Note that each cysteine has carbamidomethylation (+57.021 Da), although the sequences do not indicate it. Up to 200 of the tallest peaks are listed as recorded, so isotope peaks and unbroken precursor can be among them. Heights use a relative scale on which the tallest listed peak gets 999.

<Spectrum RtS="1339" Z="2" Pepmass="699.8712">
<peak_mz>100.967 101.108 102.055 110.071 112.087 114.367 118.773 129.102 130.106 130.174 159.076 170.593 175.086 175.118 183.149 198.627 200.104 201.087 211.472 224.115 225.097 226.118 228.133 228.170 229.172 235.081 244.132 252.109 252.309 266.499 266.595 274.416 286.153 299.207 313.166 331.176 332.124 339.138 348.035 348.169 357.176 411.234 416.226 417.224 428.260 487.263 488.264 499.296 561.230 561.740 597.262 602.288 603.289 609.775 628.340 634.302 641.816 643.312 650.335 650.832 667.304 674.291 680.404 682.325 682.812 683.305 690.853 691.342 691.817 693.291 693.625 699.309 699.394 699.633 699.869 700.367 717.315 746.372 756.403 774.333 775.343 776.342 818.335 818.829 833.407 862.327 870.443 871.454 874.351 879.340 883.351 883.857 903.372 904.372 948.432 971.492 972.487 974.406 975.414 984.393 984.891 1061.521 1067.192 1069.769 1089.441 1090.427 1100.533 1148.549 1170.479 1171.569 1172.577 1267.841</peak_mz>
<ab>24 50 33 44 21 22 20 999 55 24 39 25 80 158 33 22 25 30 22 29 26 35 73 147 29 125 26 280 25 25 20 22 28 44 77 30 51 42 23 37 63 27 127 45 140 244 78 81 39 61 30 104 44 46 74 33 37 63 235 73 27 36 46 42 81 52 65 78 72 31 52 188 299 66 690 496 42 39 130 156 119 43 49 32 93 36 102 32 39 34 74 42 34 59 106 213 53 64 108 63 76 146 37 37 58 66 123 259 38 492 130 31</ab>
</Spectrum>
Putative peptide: VKAETNGAEAPGVR, 0.99
Mods: none; Formula: C58H99N19O21; Theoretical neutral mass: 1397.7263 Da; Precursor mass error: +1.1 ppm; Intensity explained: 33%; Bonds covered: 9 of 13; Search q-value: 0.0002; Neutral mass: 1397.728 Da
What each peak is:
101.11: immonium K
102.06: immonium E
112.09: immonium R-NH3
175.12: y1
226.12: int. APG
228.17: b2
229.17: b2 isotope
299.21: b3
411.23: y4-NH3
428.26: y4
499.30: y5
628.34: y6
641.82: y13-NH3++
650.34: y13++
650.83: y13++ isotope
699.87: p++
700.37: p++ isotope
756.40: y8
870.44: y9
1100.53: y11
1171.57: y12
1172.58: y12 isotope
Probably co-isolated: NHSLDSGTGEAGVR/2 at m/z 700.33, with b2 252.11, b3 339.14, y9 833.41, y10 948.43, y11 1061.52, y12 1148.55

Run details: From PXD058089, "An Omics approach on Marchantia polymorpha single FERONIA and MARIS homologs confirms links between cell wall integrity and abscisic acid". The sample material stems from Marchantia polymorpha. Experimental condition: run type: fraction series; material: thallus with rhizoids; pooled conditions: Tak-1, Tak-2, Mpfer-1, Mpmri-1; extract: strong cation exchange fractionation; fraction: SCX fraction 7. The protein sample was treated with trypsin for digestion. Acquired on Q Exactive Plus with HCD.